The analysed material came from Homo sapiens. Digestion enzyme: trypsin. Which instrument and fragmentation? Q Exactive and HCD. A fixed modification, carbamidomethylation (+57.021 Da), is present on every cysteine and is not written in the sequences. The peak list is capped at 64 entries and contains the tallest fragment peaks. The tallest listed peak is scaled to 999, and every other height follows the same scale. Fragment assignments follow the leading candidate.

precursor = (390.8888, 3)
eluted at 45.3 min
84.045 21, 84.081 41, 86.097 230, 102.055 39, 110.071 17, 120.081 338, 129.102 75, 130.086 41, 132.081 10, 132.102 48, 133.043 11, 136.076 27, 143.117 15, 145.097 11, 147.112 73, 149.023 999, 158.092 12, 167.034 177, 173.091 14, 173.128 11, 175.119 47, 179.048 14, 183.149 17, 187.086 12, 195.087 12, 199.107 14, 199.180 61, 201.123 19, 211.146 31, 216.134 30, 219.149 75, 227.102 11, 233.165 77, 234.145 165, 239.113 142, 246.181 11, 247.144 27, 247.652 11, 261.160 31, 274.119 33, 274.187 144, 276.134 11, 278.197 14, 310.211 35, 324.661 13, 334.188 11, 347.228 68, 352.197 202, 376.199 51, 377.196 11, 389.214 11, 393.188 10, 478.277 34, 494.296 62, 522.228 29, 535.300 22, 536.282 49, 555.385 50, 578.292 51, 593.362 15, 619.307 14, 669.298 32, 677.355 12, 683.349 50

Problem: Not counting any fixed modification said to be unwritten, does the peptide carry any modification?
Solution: No.

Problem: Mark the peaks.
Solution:
| m/z | ion |
|---|---|
| 147.112 | y1 |
| 234.145 | y2 |
| 347.228 | y3 |
| 494.296 | y4 |
| 247.652 | y4^2 |
| 593.362 | y5 |
| 535.300 | y9^2 |
| 239.113 | b2 |
| 352.197 | b3 |
| 578.292 | b5 |
| 677.355 | b6 |
| 129.102 | y1-H2O |
| 130.086 | y1-NH3 |
| 216.134 | y2-H2O |
| 334.188 | b3-H2O |
| 84.045 | immonium E-H2O |
| 84.081 | immonium K-NH3 |
| 86.097 | immonium L/I |
| 102.055 | immonium E |
| 110.071 | immonium H |
| 120.081 | immonium F |

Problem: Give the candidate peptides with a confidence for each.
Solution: THLPEVFLSK (confidence 99%)

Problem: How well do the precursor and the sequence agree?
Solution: Error +0.1 ppm vs. calculated m/z 390.8888.

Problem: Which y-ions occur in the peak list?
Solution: y1, y2, y3, y4, y5 and y9.